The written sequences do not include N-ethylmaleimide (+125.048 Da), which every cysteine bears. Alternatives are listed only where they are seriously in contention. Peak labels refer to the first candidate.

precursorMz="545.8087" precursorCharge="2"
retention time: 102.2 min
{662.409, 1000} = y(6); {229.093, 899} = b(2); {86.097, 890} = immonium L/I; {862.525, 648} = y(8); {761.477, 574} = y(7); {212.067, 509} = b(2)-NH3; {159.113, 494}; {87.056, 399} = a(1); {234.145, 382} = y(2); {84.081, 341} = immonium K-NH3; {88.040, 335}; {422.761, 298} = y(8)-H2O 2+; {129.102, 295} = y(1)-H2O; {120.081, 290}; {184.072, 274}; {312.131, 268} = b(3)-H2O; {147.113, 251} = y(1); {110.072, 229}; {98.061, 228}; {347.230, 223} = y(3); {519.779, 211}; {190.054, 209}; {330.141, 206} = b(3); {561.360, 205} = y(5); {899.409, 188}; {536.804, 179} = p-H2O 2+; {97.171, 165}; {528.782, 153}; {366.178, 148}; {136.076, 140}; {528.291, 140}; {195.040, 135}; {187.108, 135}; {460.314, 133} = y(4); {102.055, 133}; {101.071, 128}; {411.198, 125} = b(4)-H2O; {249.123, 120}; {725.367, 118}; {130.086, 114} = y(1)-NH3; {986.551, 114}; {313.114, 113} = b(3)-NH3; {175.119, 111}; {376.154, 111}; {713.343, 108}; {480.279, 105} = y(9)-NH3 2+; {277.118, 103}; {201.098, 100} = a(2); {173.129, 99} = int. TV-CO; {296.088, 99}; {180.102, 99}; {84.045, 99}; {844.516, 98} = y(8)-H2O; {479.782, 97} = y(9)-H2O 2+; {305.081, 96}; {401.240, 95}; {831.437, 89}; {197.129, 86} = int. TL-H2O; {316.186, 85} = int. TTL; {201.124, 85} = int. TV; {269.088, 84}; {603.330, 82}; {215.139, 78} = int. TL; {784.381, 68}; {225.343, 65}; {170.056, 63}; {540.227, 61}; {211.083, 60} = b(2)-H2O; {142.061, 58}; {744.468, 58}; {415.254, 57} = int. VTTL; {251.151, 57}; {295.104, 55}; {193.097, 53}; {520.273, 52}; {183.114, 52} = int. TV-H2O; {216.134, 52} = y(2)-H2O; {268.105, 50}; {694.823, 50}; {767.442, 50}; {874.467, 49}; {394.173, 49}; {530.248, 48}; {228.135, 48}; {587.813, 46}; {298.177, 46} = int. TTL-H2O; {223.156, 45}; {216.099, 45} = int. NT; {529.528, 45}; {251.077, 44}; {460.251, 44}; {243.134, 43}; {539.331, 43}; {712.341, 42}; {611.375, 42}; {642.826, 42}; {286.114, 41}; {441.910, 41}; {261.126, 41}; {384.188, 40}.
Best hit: NNTVTTLLSK - very strong
Modified residues: none
Chemical formula: C46H83N13O17
Monoisotopic mass: 1089.6030 Da
Intensity explained: 58%
Cleavages seen: 8 of 9
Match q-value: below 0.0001
Measured neutral mass: 1089.603 Da

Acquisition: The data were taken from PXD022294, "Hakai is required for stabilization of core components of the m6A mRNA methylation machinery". Source species: Drosophila melanogaster. Experimental condition: strain: S2R+; material: cells; genotype: control knockdown (lacZ dsRNA). Protein digestion was performed with trypsin. MS instrument: Q Exactive Plus | fragmentation: HCD.